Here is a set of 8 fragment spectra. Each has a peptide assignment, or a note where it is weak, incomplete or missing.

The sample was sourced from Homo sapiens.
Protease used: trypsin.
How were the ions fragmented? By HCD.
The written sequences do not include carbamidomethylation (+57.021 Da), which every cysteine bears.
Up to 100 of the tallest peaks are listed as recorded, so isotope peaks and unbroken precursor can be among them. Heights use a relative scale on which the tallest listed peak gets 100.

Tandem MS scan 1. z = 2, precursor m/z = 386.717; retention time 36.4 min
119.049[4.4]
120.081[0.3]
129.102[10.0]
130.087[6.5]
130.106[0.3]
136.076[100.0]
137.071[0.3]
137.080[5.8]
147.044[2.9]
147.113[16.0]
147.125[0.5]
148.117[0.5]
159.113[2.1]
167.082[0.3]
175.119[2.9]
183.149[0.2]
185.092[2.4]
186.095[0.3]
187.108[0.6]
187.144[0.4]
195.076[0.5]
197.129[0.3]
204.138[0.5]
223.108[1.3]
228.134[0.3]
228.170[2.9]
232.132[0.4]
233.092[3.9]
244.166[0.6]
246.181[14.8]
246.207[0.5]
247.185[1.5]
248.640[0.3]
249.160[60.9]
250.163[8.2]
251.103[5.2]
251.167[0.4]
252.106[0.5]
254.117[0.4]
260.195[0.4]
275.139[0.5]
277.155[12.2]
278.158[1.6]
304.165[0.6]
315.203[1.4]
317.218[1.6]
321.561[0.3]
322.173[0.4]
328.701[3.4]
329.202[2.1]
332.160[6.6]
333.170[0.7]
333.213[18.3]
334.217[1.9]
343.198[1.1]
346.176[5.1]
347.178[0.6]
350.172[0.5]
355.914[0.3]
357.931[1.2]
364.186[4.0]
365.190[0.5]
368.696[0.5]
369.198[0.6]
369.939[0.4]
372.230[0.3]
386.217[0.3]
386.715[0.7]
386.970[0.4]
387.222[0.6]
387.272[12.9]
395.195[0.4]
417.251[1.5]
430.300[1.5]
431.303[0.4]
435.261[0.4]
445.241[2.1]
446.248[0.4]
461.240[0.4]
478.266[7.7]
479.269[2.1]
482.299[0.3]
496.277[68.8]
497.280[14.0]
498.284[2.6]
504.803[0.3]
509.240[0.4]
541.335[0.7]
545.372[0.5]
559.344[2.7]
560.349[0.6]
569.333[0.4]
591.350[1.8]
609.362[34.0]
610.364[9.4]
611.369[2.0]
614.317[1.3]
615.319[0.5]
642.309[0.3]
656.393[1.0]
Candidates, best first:
* YLYSVK | firm
Fragment matches: 129.102 -> y1-H2O, 130.087 -> y1-NH3, 130.106 -> y1-H2O isotope, 136.076 -> imm. Y, 137.080 -> imm. Y isotope, 147.113 -> y1, 148.117 -> y1 isotope, 159.113 -> internal SV-CO, 187.108 -> internal SV, 223.108 -> internal YS-CO, 228.170 -> y2-H2O, 233.092 -> internal YS-H2O, 246.181 -> y2, 247.185 -> y2 isotope, 248.640 -> y4^2+, 249.160 -> a2, 250.163 -> a2 isotope, 251.103 -> internal YS, 251.167 -> a2 2nd isotope, 252.106 -> internal YS isotope, 277.155 -> b2, 278.158 -> b2 isotope, 315.203 -> y3-H2O, 332.160 -> internal YSV-H2O, 333.213 -> y3, 334.217 -> y3 isotope, 346.176 -> internal LYS-H2O, 347.178 -> internal LYS-H2O isotope, 350.172 -> internal YSV, 364.186 -> internal LYS, 365.190 -> internal LYS isotope, 386.715 -> precursor^2+, 478.266 -> y4-H2O, 479.269 -> y4-H2O isotope, 496.277 -> y4, 497.280 -> y4 isotope, 498.284 -> y4 2nd isotope, 509.240 -> b4-H2O, 591.350 -> y5-H2O, 609.362 -> y5, 610.364 -> y5 isotope, 611.369 -> y5 2nd isotope

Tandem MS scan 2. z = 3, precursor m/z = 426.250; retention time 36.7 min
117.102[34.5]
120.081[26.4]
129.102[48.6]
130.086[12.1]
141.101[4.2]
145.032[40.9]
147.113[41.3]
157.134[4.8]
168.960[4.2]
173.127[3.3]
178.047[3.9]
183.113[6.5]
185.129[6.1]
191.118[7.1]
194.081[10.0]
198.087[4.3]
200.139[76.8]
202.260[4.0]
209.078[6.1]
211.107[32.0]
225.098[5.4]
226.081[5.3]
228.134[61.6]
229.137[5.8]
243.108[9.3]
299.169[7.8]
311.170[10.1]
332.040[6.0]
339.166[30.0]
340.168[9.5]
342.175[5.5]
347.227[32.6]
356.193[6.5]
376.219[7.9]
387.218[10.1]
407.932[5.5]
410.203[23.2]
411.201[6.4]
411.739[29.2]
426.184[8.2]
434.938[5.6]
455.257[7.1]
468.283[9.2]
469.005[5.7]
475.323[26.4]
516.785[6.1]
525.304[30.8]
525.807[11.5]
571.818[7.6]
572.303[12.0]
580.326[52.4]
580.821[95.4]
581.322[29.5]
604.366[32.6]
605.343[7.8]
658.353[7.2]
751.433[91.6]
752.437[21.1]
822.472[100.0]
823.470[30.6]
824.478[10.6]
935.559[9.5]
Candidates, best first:
* VQNLAFEKTVK | good
Fragment matches: 120.081 -> imm. F, 129.102 -> y1-H2O, 130.086 -> y1-NH3, 147.113 -> y1, 157.134 -> internal LA-CO, 185.129 -> internal LA, 200.139 -> a2, 211.107 -> b2-NH3, 228.134 -> b2, 229.137 -> b2 isotope, 243.108 -> internal QN, 299.169 -> internal NLA, 342.175 -> b3, 347.227 -> y3, 356.193 -> internal QNL, 376.219 -> y6^2+, 411.739 -> y7^2+, 455.257 -> b4, 468.283 -> y8^2+, 475.323 -> y4, 516.785 -> y9-NH3^2+, 525.304 -> y9^2+, 525.807 -> y9^2+ isotope, 580.326 -> y10-H2O^2+, 580.821 -> y10-NH3^2+, 581.322 -> y10-NH3^2+ isotope, 604.366 -> y5, 751.433 -> y6, 752.437 -> y6 isotope, 822.472 -> y7, 823.470 -> y7 isotope, 824.478 -> y7 2nd isotope, 935.559 -> y8

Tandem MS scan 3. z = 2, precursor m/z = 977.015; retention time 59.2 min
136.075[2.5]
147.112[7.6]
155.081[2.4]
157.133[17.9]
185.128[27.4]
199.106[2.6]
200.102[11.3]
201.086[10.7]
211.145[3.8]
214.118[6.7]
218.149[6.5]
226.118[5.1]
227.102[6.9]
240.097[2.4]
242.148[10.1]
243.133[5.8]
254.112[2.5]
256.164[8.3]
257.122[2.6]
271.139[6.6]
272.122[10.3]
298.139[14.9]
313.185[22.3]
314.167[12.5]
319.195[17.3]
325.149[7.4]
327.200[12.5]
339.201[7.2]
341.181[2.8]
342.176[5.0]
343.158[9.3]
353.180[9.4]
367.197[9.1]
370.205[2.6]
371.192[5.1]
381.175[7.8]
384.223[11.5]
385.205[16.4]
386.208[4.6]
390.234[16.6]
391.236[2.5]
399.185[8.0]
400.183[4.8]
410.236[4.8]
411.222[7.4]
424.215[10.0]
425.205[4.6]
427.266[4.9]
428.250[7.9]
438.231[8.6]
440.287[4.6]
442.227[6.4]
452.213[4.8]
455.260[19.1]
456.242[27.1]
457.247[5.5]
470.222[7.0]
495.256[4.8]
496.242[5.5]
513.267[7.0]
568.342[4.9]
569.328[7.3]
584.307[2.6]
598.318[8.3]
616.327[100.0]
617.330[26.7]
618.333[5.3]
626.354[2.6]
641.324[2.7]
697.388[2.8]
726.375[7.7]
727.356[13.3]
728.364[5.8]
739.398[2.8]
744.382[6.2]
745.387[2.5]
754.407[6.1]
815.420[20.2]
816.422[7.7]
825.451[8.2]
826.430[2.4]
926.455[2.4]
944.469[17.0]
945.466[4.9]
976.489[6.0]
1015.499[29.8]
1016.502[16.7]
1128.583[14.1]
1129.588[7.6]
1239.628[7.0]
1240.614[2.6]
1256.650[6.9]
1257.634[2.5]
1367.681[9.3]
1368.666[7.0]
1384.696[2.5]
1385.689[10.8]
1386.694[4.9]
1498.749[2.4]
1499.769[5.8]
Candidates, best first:
* ALQAAIQ[+0.9840]QLAEAQPEATAK | good
* ALQAAIQQ[+0.9840]LAEAQPEATAK | speculative
Fragment matches for the leading candidate: 147.112 -> y1, 157.133 -> a2, 185.128 -> b2, 199.106 -> internal PE-CO, 200.102 -> internal QA, 201.086 -> internal AE, 218.149 -> y2, 226.118 -> internal QP, 227.102 -> internal PE, 242.148 -> internal LQ, 243.133 -> internal IQ[+0.9840], 254.112 -> internal AEA-H2O, 256.164 -> internal AAI, 271.139 -> internal QAA, 272.122 -> internal AEA, 298.139 -> internal PEA, 313.185 -> b3, 314.167 -> internal AIQ[+0.9840], 319.195 -> y3, 367.197 -> b4-NH3, 371.192 -> internal IQ[+0.9840]Q, 384.223 -> b4, 385.205 -> internal AAIQ[+0.9840], 386.208 -> internal AAIQ[+0.9840] isotope, 390.234 -> y4, 391.236 -> y4 isotope, 399.185 -> internal PEAT, 400.183 -> internal AEAQ, 427.266 -> a5, 438.231 -> b5-NH3, 442.227 -> internal AIQ[+0.9840]Q, 455.260 -> b5, 470.222 -> internal PEATA, 568.342 -> b6, 598.318 -> y6-H2O, 616.327 -> y6, 617.330 -> y6 isotope, 618.333 -> y6 2nd isotope, 697.388 -> b7, 726.375 -> y7-H2O, 727.356 -> y7-NH3, 728.364 -> y7-NH3 isotope, 744.382 -> y7, 745.387 -> y7 isotope, 815.420 -> y8, 816.422 -> y8 isotope, 825.451 -> b8, 926.455 -> y9-H2O, 944.469 -> y9, 945.466 -> y9 isotope, 1015.499 -> y10, 1016.502 -> y10 isotope, 1128.583 -> y11, 1129.588 -> y11 isotope, 1239.628 -> y12-NH3, 1256.650 -> y12, 1367.681 -> y13-H2O, 1368.666 -> y13-NH3, 1385.689 -> y13, 1386.694 -> y13 isotope, 1498.749 -> y14

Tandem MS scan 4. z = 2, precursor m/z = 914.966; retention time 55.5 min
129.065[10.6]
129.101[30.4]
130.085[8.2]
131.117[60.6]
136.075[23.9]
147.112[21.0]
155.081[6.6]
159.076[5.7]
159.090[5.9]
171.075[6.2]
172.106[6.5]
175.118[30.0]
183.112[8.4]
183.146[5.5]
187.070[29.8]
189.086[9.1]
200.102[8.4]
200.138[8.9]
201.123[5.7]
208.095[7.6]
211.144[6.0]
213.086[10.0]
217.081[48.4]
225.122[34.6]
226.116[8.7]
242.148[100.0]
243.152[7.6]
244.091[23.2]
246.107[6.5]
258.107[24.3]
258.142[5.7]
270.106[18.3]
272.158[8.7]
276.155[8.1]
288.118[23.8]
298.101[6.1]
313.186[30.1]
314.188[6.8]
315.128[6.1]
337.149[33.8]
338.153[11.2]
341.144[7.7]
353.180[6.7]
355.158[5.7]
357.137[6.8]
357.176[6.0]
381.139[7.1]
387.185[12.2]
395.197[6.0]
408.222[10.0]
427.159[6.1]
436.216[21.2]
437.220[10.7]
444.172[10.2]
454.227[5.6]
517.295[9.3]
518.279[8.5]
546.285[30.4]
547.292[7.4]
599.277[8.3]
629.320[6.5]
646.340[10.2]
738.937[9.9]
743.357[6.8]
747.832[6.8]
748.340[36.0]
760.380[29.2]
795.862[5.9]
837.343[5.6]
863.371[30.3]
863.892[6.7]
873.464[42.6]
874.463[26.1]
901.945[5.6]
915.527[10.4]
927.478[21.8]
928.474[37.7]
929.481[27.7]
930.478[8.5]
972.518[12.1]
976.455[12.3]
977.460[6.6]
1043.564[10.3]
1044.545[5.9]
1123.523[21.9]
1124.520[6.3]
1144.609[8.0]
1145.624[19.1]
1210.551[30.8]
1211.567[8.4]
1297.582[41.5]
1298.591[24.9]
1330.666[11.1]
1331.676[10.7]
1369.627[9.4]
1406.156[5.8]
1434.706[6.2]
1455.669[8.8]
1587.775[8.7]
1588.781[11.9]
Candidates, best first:
* IQAGEGETAVLNQLQ[+0.9840]EK | fair
* IQAGEGETAVLNQ[+0.9840]LQEK | speculative
Fragment matches for the leading candidate: 129.101 -> y1-H2O, 130.085 -> y1-NH3, 147.112 -> y1, 225.122 -> b2-NH3, 242.148 -> b2, 243.152 -> b2 isotope, 244.091 -> internal GEG, 258.107 -> internal AGE, 258.142 -> y2-H2O, 270.106 -> internal GET-H2O, 272.158 -> internal TAV, 276.155 -> y2, 288.118 -> internal GET, 313.186 -> b3, 314.188 -> b3 isotope, 315.128 -> internal AGEG, 353.180 -> b4-NH3, 387.185 -> y3-H2O, 518.279 -> y4, 646.340 -> y5, 743.357 -> y6-NH3, 760.380 -> y6, 873.464 -> y7, 874.463 -> y7 isotope, 972.518 -> y8, 1043.564 -> y9, 1144.609 -> y10, 1330.666 -> y12, 1331.676 -> y12 isotope, 1587.775 -> y15, 1588.781 -> y15 isotope

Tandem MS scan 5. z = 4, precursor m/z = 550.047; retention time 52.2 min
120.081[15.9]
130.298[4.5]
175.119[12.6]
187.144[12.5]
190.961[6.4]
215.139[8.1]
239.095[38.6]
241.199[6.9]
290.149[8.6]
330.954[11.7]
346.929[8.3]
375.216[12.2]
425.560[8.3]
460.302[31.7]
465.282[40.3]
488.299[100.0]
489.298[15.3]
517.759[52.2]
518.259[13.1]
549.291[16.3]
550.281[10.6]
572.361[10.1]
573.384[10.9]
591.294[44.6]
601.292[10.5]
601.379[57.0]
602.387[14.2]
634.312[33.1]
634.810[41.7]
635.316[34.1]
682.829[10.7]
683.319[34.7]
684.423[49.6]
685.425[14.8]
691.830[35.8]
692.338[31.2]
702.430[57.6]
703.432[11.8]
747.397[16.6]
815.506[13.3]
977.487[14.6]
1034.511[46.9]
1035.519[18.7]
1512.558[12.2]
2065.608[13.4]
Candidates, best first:
* RAFIITINSFGTELSKEDR | tentative
* RAFIITLNSFGTELSKEDR | tentative
Fragment matches for the leading candidate: 120.081 -> imm. F, 175.119 -> y1, 187.144 -> internal IT-CO, 215.139 -> internal IT, 290.149 -> y2, 375.216 -> b3, 460.302 -> a4, 465.282 -> b8^2+, 488.299 -> b4, 489.298 -> b4 isotope, 517.759 -> y9^2+, 518.259 -> y9^2+ isotope, 573.384 -> a5, 591.294 -> y10^2+, 601.379 -> b5, 602.387 -> b5 isotope, 634.312 -> y5, 634.810 -> y11^2+, 635.316 -> y11^2+ isotope, 682.829 -> y12-H2O^2+, 683.319 -> y12-NH3^2+, 684.423 -> b6-H2O, 685.425 -> b6-H2O isotope, 691.830 -> y12^2+, 692.338 -> y12^2+ isotope, 702.430 -> b6, 703.432 -> b6 isotope, 747.397 -> y6, 815.506 -> b7, 977.487 -> y8, 1034.511 -> y9, 1035.519 -> y9 isotope

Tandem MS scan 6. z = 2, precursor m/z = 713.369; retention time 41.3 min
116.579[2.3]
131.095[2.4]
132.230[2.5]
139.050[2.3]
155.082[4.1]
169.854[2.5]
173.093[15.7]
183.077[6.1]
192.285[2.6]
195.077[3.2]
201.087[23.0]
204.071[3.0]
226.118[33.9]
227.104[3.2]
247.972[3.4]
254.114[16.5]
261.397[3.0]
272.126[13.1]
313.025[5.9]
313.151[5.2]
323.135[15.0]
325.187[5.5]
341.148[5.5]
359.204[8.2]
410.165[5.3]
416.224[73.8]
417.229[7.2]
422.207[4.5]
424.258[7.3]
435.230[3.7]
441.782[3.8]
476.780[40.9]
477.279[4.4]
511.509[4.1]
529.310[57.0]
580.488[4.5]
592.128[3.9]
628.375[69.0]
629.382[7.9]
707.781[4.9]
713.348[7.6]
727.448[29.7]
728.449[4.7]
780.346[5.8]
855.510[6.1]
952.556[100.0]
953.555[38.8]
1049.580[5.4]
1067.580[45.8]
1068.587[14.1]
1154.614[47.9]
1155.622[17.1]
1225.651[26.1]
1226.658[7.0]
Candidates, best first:
* EAASN[+0.9840]PQVVLGPSR | tentative
* EAAN[+0.9840]SPQVVLGPSR | speculative
Fragment matches for the leading candidate: 155.082 -> internal GP, 173.093 -> a2, 183.077 -> b2-H2O, 201.087 -> b2, 226.118 -> internal PQ, 254.114 -> b3-H2O, 272.126 -> b3, 325.187 -> internal PQV, 341.148 -> b4-H2O, 359.204 -> y3, 416.224 -> y4, 417.229 -> y4 isotope, 424.258 -> internal PQVV, 476.780 -> y9^2+, 477.279 -> y9^2+ isotope, 529.310 -> y5, 628.375 -> y6, 629.382 -> y6 isotope, 727.448 -> y7, 728.449 -> y7 isotope, 780.346 -> b8-H2O, 855.510 -> y8, 952.556 -> y9, 953.555 -> y9 isotope, 1049.580 -> y10-H2O, 1067.580 -> y10, 1068.587 -> y10 isotope, 1154.614 -> y11, 1155.622 -> y11 isotope, 1225.651 -> y12, 1226.658 -> y12 isotope

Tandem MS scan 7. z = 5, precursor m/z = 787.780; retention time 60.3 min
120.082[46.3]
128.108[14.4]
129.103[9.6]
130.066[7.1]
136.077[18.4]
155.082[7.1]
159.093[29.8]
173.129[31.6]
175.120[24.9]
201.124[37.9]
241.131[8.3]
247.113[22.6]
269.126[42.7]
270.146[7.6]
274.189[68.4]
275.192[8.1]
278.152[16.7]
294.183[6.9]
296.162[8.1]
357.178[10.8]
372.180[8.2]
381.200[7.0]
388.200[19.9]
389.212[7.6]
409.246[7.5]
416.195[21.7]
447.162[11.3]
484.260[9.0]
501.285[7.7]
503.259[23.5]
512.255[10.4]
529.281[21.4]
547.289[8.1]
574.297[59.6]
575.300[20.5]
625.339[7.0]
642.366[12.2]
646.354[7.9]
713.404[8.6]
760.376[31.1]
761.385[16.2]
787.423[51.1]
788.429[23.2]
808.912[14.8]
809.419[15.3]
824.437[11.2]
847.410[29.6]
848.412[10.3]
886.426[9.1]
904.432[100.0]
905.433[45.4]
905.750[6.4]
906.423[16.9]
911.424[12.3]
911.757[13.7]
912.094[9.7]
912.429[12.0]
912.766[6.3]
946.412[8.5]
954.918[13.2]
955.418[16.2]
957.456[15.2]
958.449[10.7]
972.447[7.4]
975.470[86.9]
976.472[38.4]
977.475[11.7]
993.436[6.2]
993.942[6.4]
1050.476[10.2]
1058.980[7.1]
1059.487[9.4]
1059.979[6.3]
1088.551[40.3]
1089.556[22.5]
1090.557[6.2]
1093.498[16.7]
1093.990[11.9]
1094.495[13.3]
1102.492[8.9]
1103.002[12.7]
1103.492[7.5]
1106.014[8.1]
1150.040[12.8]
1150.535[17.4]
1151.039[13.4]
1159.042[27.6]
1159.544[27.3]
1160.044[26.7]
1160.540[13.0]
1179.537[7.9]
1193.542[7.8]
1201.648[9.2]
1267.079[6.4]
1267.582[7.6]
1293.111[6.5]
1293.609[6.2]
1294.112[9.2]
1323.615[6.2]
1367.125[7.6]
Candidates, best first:
* DIEVTSSPDDSIGCLSFSPPTLPGNFLIAGSWANDVR | good
Fragment matches: 120.082 -> imm. F, 155.082 -> internal PG, 159.093 -> imm. W, 175.120 -> y1, 201.124 -> a2, 269.126 -> internal PGN, 274.189 -> y2, 275.192 -> y2 isotope, 278.152 -> internal PPT-H2O, 296.162 -> internal PPT, 372.180 -> y6-NH3^2+, 389.212 -> y3, 409.246 -> internal PPTL, 416.195 -> internal PGNF, 503.259 -> y4, 529.281 -> internal PGNFL, 574.297 -> y5, 575.300 -> y5 isotope, 642.366 -> internal PGNFLI, 760.376 -> y6, 761.385 -> y6 isotope, 808.912 -> y15^2+, 809.419 -> y15^2+ isotope, 847.410 -> y7, 848.412 -> y7 isotope, 886.426 -> y8-H2O, 904.432 -> y8, 905.433 -> y8 isotope, 957.456 -> y9-H2O, 975.470 -> y9, 976.472 -> y9 isotope, 977.475 -> y9 2nd isotope, 1088.551 -> y10, 1089.556 -> y10 isotope, 1090.557 -> y10 2nd isotope, 1201.648 -> y11

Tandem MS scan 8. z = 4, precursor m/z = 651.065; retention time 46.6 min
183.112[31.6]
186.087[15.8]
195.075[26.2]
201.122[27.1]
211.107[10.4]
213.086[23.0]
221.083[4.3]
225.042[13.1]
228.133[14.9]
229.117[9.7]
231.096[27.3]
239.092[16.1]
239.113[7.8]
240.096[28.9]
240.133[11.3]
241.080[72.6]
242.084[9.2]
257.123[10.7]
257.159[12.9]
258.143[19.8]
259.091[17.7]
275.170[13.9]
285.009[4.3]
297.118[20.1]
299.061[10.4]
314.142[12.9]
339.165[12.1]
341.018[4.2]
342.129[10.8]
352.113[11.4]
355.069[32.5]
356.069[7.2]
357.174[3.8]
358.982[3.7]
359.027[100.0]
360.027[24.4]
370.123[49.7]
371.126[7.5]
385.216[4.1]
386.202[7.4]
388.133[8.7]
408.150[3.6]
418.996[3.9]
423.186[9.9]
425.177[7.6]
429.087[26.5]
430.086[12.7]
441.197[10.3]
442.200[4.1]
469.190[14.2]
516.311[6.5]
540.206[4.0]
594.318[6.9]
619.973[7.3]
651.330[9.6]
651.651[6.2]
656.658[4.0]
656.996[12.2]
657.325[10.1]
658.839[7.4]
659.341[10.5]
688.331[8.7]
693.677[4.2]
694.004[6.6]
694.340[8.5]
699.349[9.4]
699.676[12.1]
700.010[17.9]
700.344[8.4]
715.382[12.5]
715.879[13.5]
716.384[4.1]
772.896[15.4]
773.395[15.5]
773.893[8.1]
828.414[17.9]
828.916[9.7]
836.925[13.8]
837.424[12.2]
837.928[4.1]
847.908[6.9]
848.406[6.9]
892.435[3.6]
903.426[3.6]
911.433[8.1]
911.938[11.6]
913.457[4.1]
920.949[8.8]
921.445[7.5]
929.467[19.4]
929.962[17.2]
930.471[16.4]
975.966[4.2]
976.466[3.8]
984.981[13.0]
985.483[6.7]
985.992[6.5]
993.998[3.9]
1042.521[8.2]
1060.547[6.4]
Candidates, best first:
* EEEVQQGQQDLEKEREELQQK as its M+1 isotope | good
Fragment matches: 231.096 -> a2, 241.080 -> b2-H2O, 242.084 -> b2-H2O isotope, 257.159 -> y2-H2O, 258.143 -> y2-NH3, 259.091 -> b2, 275.170 -> y2, 314.142 -> internal QQG, 339.165 -> internal EVQ-H2O, 357.174 -> internal EVQ, 370.123 -> b3-H2O, 371.126 -> b3-H2O isotope, 385.216 -> y3-H2O, 386.202 -> y3-NH3, 388.133 -> b3, 442.200 -> internal QQGQ, 469.190 -> b4-H2O, 516.311 -> y4, 594.318 -> y9^2+, 619.973 -> y15^3+, 658.839 -> y10^2+, 659.341 -> y10^2+ isotope, 715.382 -> y11^2+, 715.879 -> y11^2+ isotope, 716.384 -> y11^2+ 2nd isotope, 772.896 -> y12^2+, 773.395 -> y12^2+ isotope, 773.893 -> y12^2+ 2nd isotope, 828.414 -> y13-NH3^2+, 828.916 -> y13-NH3^2+ isotope, 836.925 -> y13^2+, 837.424 -> y13^2+ isotope, 837.928 -> y13^2+ 2nd isotope, 892.435 -> y14-NH3^2+, 920.949 -> y15-NH3^2+, 921.445 -> y15-NH3^2+ isotope, 929.467 -> y15^2+, 929.962 -> y15^2+ isotope, 930.471 -> y15^2+ 2nd isotope, 984.981 -> y16-NH3^2+, 985.483 -> y16-NH3^2+ isotope, 985.992 -> y16-NH3^2+ 2nd isotope